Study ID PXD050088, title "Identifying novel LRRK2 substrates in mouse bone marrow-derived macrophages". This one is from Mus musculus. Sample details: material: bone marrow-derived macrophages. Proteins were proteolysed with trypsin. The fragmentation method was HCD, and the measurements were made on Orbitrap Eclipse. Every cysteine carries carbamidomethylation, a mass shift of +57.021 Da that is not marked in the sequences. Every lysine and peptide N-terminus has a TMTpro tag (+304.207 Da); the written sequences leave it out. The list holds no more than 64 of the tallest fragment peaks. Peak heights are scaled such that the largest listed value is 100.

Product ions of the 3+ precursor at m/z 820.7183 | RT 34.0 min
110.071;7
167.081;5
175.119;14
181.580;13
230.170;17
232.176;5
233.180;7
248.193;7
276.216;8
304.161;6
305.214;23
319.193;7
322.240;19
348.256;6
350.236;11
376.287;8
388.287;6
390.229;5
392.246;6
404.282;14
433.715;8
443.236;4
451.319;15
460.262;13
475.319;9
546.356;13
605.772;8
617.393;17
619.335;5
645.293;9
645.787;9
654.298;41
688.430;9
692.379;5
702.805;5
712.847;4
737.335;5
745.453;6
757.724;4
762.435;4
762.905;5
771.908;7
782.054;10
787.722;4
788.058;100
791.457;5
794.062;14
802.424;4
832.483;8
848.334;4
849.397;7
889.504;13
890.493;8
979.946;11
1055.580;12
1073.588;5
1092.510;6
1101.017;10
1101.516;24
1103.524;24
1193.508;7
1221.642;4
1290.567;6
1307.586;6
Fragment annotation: 175.119 -> y1 +R; 304.161 -> y2 +E; 460.262 -> y3 +R; 433.715 -> y7 2+; 605.772 -> y10 2+ +PCS; 1307.586 -> y11 +P; 654.298 -> y11 2+; 404.282 -> b1 +V; 475.319 -> b2 +A; 546.356 -> b3 +A; 617.393 -> b4 +A; 688.430 -> b5 +A; 745.453 -> b6 +G; 832.483 -> b7 +S; 889.504 -> b8 +G; 443.236 -> y3-NH3; 849.397 -> y7-NH3; 1193.508 -> y10-NH3; 1290.567 -> y11-NH3; 645.293 -> y11-H2O 2+; 645.787 -> y11-NH3 2+; 737.335 -> y13-H3PO4 2+; 979.946 -> y20-H3PO4 2+; 1055.580 -> b10-H3PO4; 376.287 -> a1; 788.058 -> precursor-H3PO4 3+; 110.071 -> imm. H; 305.214 -> whole tag
Top hit: VAAAAGSGPS[Phospho]PPCSPGHDRER (confidence 0.99)
Mods: phosphorylation on S10
Calculated monoisotopic mass: 2459.1338 Da
Error: -0.3 ppm
Share of listed intensity explained: 57%
Bond coverage: 14 of 20
Source protein: Phosphatidylinositol 4-kinase type 2-alpha (Pi4k2a, Q2TBE6)